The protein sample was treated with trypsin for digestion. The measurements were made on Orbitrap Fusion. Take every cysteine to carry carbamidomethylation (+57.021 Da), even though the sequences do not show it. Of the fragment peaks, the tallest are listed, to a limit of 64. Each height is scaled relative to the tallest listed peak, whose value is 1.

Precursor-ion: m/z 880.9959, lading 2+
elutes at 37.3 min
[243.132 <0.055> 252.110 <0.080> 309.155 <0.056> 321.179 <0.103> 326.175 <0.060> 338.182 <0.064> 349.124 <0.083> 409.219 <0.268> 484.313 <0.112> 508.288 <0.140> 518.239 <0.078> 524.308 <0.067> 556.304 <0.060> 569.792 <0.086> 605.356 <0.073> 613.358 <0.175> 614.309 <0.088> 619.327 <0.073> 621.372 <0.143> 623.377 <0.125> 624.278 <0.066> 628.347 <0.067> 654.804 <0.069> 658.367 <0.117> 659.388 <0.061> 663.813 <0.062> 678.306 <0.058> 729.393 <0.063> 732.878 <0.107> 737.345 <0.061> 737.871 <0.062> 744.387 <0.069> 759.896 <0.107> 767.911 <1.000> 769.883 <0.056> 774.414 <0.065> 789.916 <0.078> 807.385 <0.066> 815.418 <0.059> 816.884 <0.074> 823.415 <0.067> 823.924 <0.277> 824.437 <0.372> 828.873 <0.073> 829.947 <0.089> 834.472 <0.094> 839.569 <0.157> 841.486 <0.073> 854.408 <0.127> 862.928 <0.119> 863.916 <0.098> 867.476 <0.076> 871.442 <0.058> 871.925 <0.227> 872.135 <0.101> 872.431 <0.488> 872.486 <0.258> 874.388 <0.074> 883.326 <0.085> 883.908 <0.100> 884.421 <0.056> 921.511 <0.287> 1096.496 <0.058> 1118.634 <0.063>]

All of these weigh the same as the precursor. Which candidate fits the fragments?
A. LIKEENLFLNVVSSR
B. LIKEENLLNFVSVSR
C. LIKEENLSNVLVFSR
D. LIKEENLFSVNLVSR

Select C (LIKEENLSNVLVFSR). b and y ions matched in the spectrum: 4 for A, 4 for B, 8 for C and 4 for D.

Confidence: confident, 99%
Peak annotations:
m/z 409.219: y3 +FSR
m/z 508.288: y4 +V
m/z 621.372: y5 +L
m/z 834.472: y7 +NV
m/z 921.511: y8 +S
m/z 767.911: y13^2+
m/z 484.313: b4
m/z 613.358: b5 +E
m/z 872.486: prec-NH3^2+